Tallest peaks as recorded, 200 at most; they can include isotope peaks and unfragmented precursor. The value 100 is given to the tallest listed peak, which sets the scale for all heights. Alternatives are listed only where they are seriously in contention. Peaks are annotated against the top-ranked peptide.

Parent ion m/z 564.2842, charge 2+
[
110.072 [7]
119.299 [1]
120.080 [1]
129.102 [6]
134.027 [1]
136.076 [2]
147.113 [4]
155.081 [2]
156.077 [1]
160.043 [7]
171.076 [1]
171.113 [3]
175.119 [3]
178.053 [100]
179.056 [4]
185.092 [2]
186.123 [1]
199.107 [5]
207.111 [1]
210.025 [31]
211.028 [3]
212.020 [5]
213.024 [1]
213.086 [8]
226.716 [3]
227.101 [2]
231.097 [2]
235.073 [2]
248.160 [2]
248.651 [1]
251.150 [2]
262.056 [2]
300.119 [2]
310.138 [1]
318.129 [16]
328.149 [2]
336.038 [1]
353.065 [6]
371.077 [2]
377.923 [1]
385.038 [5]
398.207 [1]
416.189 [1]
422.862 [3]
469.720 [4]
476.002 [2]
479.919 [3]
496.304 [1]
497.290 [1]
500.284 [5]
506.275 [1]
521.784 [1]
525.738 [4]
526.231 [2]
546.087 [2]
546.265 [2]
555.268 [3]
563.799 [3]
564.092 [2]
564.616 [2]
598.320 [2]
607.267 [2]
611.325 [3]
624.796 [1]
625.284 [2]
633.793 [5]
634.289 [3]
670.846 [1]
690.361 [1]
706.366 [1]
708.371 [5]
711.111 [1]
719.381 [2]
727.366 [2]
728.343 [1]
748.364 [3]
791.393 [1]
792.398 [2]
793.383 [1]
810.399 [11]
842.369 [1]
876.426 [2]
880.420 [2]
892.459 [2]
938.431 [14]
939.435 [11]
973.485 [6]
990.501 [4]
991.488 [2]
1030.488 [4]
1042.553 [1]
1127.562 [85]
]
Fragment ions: 147.11 [y1] | 248.16 [y2] | 1030.49 [y10] | 213.09 [b2] | 310.14 [b3] | 625.28 [b6] | 793.38 [b8] | 880.42 [b9] | 129.10 [y1-H2O] | 607.27 [b6-H2O] | 185.09 [a2] | 555.27 [precursor-H2O²⁺] | 1127.56 [precursor]
Putative peptide: PDPVDTPASTK
Match confidence: tentative
Measured neutral mass: 1126.554 Da

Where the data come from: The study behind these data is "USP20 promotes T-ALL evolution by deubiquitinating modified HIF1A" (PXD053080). The sample was sourced from Homo sapiens. Sample details: material: cell lysate immunoprecipitate; genotype: USP20-Flag overexpression; treatment: anti-Flag (USP20-Flag) pull-down. The proteins were cleaved with trypsin. What were the spectra measured on? Orbitrap Exploris 480. Charge deconvolution was applied to those fragments whose charge was readable.